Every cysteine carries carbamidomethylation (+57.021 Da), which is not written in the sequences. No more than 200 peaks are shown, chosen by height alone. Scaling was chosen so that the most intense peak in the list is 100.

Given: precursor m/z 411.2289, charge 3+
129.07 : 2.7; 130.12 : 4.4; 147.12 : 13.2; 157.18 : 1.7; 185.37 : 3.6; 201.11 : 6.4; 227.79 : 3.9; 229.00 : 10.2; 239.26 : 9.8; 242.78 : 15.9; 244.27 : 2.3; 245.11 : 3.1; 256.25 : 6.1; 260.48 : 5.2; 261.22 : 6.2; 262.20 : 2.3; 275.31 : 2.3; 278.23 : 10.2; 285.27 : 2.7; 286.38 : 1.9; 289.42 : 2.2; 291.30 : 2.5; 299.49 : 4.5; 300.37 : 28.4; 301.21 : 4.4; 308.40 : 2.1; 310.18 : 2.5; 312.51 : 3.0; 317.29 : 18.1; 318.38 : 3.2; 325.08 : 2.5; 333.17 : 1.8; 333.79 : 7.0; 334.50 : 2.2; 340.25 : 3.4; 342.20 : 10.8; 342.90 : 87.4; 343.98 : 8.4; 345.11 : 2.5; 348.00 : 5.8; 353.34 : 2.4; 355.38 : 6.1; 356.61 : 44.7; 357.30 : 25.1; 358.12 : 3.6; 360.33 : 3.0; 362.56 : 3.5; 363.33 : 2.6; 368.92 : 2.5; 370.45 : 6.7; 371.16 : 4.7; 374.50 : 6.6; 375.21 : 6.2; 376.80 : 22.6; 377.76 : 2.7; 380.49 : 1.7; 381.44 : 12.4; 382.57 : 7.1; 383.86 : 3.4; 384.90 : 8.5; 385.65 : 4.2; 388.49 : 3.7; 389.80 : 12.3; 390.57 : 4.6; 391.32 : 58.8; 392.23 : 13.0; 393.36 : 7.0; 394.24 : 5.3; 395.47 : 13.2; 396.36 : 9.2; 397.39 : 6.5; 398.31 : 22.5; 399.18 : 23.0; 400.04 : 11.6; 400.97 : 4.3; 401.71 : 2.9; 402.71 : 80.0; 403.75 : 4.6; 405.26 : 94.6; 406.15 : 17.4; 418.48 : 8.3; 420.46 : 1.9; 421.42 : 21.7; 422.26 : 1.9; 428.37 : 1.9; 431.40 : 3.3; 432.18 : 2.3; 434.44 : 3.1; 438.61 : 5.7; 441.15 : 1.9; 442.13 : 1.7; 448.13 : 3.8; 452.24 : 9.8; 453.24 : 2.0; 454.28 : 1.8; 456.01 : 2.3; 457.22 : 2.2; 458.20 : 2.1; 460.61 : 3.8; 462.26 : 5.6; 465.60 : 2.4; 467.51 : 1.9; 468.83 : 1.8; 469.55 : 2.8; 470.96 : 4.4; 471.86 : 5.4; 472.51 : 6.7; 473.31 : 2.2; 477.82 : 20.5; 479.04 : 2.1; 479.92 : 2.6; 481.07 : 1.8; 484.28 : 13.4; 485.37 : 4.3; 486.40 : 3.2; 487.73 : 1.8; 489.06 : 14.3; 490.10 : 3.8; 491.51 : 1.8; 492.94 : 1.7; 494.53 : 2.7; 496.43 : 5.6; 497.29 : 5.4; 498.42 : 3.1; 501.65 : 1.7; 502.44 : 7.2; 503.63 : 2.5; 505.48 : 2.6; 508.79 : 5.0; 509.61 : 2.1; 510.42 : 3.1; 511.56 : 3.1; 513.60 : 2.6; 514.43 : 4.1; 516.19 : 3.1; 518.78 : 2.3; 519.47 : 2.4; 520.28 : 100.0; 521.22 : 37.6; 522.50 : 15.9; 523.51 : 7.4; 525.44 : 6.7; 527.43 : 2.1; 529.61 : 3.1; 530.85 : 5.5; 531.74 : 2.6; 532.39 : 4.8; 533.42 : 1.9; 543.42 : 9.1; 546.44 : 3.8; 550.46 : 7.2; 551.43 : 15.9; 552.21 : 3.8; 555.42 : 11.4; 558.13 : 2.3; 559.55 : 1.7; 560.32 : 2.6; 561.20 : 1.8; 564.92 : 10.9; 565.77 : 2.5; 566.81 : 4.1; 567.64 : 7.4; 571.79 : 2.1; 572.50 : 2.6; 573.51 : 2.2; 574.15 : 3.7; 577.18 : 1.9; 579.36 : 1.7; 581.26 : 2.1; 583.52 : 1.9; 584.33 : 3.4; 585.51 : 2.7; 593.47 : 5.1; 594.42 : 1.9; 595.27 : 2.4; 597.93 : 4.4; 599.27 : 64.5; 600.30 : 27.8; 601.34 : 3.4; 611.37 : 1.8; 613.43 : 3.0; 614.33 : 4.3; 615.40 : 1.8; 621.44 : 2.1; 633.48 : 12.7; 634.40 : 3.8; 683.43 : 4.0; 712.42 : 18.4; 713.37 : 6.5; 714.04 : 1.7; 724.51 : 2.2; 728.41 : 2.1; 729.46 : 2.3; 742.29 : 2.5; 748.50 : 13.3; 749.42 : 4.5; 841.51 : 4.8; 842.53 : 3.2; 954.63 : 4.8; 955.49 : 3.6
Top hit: VRVEDIELMK
Chance of being right: 0.99
Mods: none; Chemical formula: C53H94N14O17S; Monoisotopic mass: 1230.6642 Da; Precursor mass error: +0.5 ppm; Explained intensity: 43%; Cleavages seen: 7 of 9; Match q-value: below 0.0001; From protein: Arginine--tRNA ligase (argS, A0ABT5USR9); Position in protein: 527-536; Organism: Eubacterium limosum; Neutral mass: 1230.665 Da
Ions assigned: 147.12 (y1), 278.23 (y2), 391.32 (y3), 520.28 (y4), 633.48 (y5), 317.29 (y5^2), 748.50 (y6), 489.06 (y8^2), 256.25 (b2), 484.28 (b4), 242.78 (b4^2), 599.27 (b5), 300.37 (b5^2), 712.42 (b6), 356.61 (b6^2), 841.51 (b7), 421.42 (b7^2), 954.63 (b8), 477.82 (b8^2), 543.42 (b9^2), 239.26 (b2-NH3), 405.26 (p-H2O^3), 392.23 (y3 iso1), 485.37 (b4 iso1), 521.22 (y4 iso1), 600.30 (b5 iso1), 634.40 (y5 iso1), 713.37 (b6 iso1), 749.42 (y6 iso1), 842.53 (b7 iso1), 955.49 (b8 iso1)

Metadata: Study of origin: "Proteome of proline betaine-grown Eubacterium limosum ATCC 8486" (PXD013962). The sample originates from Eubacterium limosum. Sample conditions: strain: ATCC 8486; material: cells; medium: defined medium with 50 mM proline betaine; treatment: growth substrate proline betaine. Digestion: trypsin. Data acquired on Orbitrap Fusion. Fragment masses are of low resolution, good to about 0.5 m/z.